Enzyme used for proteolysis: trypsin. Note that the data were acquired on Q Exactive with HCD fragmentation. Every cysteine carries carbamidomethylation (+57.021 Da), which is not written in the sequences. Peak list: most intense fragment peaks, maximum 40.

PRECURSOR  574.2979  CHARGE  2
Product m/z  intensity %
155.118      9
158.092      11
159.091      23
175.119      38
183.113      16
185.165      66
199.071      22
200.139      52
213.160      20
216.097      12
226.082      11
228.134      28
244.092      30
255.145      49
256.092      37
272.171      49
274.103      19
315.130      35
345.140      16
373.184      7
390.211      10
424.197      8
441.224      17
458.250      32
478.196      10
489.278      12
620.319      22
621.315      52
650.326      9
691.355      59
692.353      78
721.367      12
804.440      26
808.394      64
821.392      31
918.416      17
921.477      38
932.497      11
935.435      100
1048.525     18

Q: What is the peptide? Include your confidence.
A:
* VLNEAYWPR (confidence 0.99)

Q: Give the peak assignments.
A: 158.09 -> y1-NH3 | 159.09 -> imm(W) | 175.12 -> y1 | 185.17 -> a2 | 213.16 -> b2 | 216.10 -> internal NE-CO | 226.08 -> internal NE-H2O | 244.09 -> internal NE | 255.15 -> y2-NH3 | 272.17 -> y2 | 315.13 -> internal NEA | 441.22 -> y3-NH3 | 458.25 -> y3 | 478.20 -> internal NEAY | 621.32 -> y4 | 692.35 -> y5 | 821.39 -> y6 | 918.42 -> y7-NH3 | 935.44 -> y7 | 1048.53 -> y8
Likely interfering peptide: NLISAAQFER (2+), giving 228.13 -> b2 | 650.33 -> y5 | 721.37 -> y6 | 808.39 -> y7 | 921.48 -> y8